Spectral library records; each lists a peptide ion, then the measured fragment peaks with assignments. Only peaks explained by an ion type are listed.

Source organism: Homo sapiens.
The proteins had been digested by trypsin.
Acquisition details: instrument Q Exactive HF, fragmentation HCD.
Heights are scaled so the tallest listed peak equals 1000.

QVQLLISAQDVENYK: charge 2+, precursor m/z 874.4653
(129.102,265) (y1-H2O) | (130.087,109) (y1-NH3) | (136.076,290) (imm. Y) |
(147.113,184) (y1) | (183.113,246) (int(IS-H2O)) | (200.140,387) (a2) |
(201.124,103) (int(IS)) | (210.124,135) (b2-H2O) | (211.108,140) (b2-NH3) |
(214.155,92) (int(QL-CO)) | (227.175,85) (int(LL)) | (228.135,366) (b2) |
(242.150,181) (int(QL)) | (244.094,73) (int(QD)) | (310.177,108) (y2) |
(338.181,242) (b3-H2O) | (339.167,788) (b3-NH3) | (341.219,112) (int(VQL)) |
(355.235,194) (int(QLL)) | (356.194,410) (b3) | (402.162,74) (int(SAQD)) |
(451.265,162) (b4-H2O) | (452.251,475) (b4-NH3) | (454.301,64) (int(VQLL)) |
(469.277,298) (b4) | (535.248,67) (y4-H2O) | (553.263,286) (y4) |
(564.349,138) (b5-H2O) | (565.337,214) (b5-NH3) | (582.362,151) (b5) |
(652.332,225) (y5) | (677.434,67) (b6-H2O) | (767.360,184) (y6) |
(865.464,135) (prec-H2O 2+) | (878.389,92) (y7-NH3) | (895.410,170) (y7) |
(948.441,110) (y8-H2O) | (949.421,90) (y8-NH3) | (966.455,382) (y8) |
(1035.482,76) (y9-H2O) | (1036.470,89) (y9-NH3) | (1053.486,1000) (y9) |
(1166.570,768) (y10) | (1279.657,418) (y11) | (1392.736,215) (y12) |
(1503.764,92) (y13-NH3) | (1520.799,129) (y13)
Confidence in the match: secure

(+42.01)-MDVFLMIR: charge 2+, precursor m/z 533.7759
(86.097,453) (imm. L/I) | (88.040,73) (imm. D) | (104.053,161) (imm. M) |
(120.081,191) (imm. F) | (146.063,295) (a1) | (158.094,29) (y1-NH3) |
(174.058,340) (b1) | (175.119,292) (y1) | (187.108,283) (int(DV-CO)) |
(215.103,67) (int(DV)) | (217.137,27) (int(LM-CO)) | (245.132,38) (int(LM)) |
(261.161,47) (int(FL)) | (271.177,46) (y2-NH3) | (288.204,92) (y2) |
(289.085,328) (b2) | (340.203,26) (y5 2+) | (360.161,153) (a3) |
(362.173,34) (int(DVF)) | (388.155,191) (b3) | (392.201,30) (int(FLM)) |
(419.243,203) (y3) | (679.396,1000) (y5) | (778.468,157) (y6) |
(893.491,341) (y7)
Confidence in the match: secure

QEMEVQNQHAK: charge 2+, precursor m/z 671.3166
(101.071,198) (a1) | (104.053,203) (imm. M) | (110.072,275) (imm. H) |
(129.102,371) (y1-H2O) | (130.087,67) (y1-NH3) | (147.113,187) (y1) |
(218.150,112) (y2) | (230.114,239) (a2) | (240.098,149) (b2-H2O) |
(241.082,83) (b2-NH3) | (258.109,158) (b2) | (355.209,134) (y3) |
(372.123,138) (b3-NH3) | (389.147,61) (b3) | (501.165,119) (b4-NH3) |
(553.734,60) (b9-H2O 2+) | (597.308,115) (y5) | (598.284,1000) (y10-H2O 2+) |
(662.305,371) (prec-H2O 2+) | (662.810,439) (prec-H2O 2+ 13C) | (708.343,122) (y6-NH3) |
(725.369,207) (y6) | (824.433,188) (y7) | (953.488,137) (y8) |
(969.414,56) (b8-H2O) | (1084.520,220) (y9)
Confidence in the match: secure

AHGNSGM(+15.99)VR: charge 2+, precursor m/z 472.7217
(72.082,21) (imm. V) | (110.072,204) (imm. H) | (158.093,18) (y1-NH3) |
(167.093,14) (int(HG-CO)) | (175.119,104) (y1) | (181.108,291) (a2) |
(195.088,64) (int(HG)) | (209.104,1000) (b2) | (248.114,25) (b3-H2O) |
(257.162,22) (y2-NH3) | (266.125,108) (b3) | (380.167,22) (b4) |
(405.204,296) (y8-CH4SO 2+) | (414.248,21) (y4-CH4SO) | (428.196,30) (y8-H2O 2+) |
(428.692,49) (y8-NH3 2+) | (437.204,544) (y8 2+) | (440.723,192) (prec-CH4SO 2+) |
(463.719,21) (prec-H2O 2+) | (464.207,65) (prec-NH3 2+) | (478.245,33) (y4) |
(501.277,33) (y5-CH4SO) | (565.276,72) (y5) | (615.320,85) (y6-CH4SO) |
(662.292,10) (y6-NH3) | (672.343,721) (y7-CH4SO) | (679.318,100) (y6) |
(718.326,22) (y7-H2O) | (719.314,25) (y7-NH3) | (736.341,627) (y7)
Confidence in the match: secure

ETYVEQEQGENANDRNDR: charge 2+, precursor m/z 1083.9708
(175.119,242) (y1) | (258.109,24) (int(EQ)) | (376.152,50) (b3-H2O) |
(386.175,45) (y3-H2O) | (394.162,44) (b3) | (404.188,37) (y3) |
(475.224,15) (b4-H2O) | (493.231,18) (b4) | (542.281,93) (y4-H2O) |
(543.268,37) (y4-NH3) | (560.290,145) (y4) | (604.262,14) (b5-H2O) |
(636.281,23) (y11-NH3 2+) | (644.785,62) (y11 2+) | (658.299,14) (y5-NH3) |
(750.320,23) (b6) | (764.824,29) (y13-NH3 2+) | (772.344,30) (y6-NH3) |
(773.334,131) (y13 2+) | (837.853,25) (y14 2+) | (843.372,30) (y7-NH3) |
(861.355,16) (b7-H2O) | (879.377,33) (b7) | (956.436,40) (y8-H2O) |
(957.415,50) (y8-NH3) | (959.924,21) (y16-H2O 2+) | (974.450,43) (y8) |
(1007.441,19) (b8) | (1019.445,90) (y17 2+) | (1046.457,22) (b9-H2O) |
(1074.964,639) (prec-H2O 2+) | (1075.461,1000) (prec-NH3 2+) | (1086.452,18) (y9-NH3) |
(1143.482,57) (y10-NH3) | (1271.539,34) (y11-NH3) | (1288.567,17) (y11) |
(1400.584,42) (y12-NH3) | (1607.663,32) (b14) | (1657.702,39) (y14-NH3) |
(1763.767,24) (b15) | (1992.817,154) (b17)
Confidence in the match: secure